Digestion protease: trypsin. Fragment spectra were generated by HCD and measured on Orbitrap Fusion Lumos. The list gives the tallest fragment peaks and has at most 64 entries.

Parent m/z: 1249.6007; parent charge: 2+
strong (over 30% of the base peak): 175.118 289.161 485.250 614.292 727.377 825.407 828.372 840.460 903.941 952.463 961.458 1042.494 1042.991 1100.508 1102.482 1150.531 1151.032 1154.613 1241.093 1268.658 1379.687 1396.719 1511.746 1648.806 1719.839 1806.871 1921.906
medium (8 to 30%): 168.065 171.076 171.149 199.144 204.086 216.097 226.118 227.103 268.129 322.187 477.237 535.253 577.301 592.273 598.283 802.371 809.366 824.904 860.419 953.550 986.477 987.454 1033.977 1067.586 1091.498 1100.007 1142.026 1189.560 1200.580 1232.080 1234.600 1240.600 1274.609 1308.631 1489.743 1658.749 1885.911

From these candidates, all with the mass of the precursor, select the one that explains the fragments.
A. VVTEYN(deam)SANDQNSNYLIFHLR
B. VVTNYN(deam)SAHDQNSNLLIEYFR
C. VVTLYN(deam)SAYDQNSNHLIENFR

B, that is, VVTNYN(deam)SAHDQNSNLLIEYFR.

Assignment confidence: 99%
Fragment matches: 175.118 -> y1, 322.187 -> y2, 485.250 -> y3, 614.292 -> y4, 727.377 -> y5, 840.460 -> y6, 953.550 -> y7, 1067.586 -> y8, 1154.613 -> y9, 1268.658 -> y10, 1396.719 -> y11, 1511.746 -> y12, 1648.806 -> y13, 824.904 -> y13²⁺, 1719.839 -> y14, 860.419 -> y14²⁺, 1806.871 -> y15, 903.941 -> y15²⁺, 1921.906 -> y16, 961.458 -> y16²⁺, 1042.991 -> y17²⁺, 1100.007 -> y18²⁺, 1150.531 -> y19²⁺, 199.144 -> b2, 577.301 -> b5, 987.454 -> b9, 1102.482 -> b10, 1658.749 -> b15, 1379.687 -> y11-NH3, 1033.977 -> y17-H2O²⁺, 1091.498 -> y18-NH3²⁺, 1142.026 -> y19-NH3²⁺, 171.149 -> a2, 1240.600 -> parent-H2O²⁺, 1241.093 -> parent-NH3²⁺, 216.097 -> int(TN), 1100.508 -> y18²⁺ M+1, 1151.032 -> y19²⁺ M+1